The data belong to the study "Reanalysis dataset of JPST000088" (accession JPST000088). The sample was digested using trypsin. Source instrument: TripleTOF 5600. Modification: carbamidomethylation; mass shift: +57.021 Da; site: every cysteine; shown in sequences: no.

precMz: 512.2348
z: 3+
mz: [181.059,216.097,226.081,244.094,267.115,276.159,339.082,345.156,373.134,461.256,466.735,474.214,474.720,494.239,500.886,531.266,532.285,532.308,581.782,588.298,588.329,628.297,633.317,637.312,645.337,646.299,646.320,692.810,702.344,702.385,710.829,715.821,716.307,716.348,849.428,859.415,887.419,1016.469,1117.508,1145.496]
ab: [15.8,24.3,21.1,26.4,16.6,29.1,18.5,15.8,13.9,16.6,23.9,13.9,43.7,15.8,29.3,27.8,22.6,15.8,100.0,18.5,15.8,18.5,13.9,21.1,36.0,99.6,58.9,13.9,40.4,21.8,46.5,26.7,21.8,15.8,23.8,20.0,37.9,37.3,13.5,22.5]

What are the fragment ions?
y2 at 276.16, y7^2+ at 474.72, y8^2+ at 531.27, y9^2+ at 581.78, y10^2+ at 646.30, y11^2+ at 710.83, b2 at 244.09, b3 at 373.13, y10-H2O^2+ at 637.31, b2-H2O at 226.08, a2 at 216.10

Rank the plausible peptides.
NEETLREEEEEK, probability 0.99

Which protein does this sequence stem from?
Small ribosomal subunit protein mS25 (MRPS25, P82663), residues 109 to 120.

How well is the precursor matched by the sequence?
With a calculated m/z of 512.2338, the error comes to +2.0 ppm.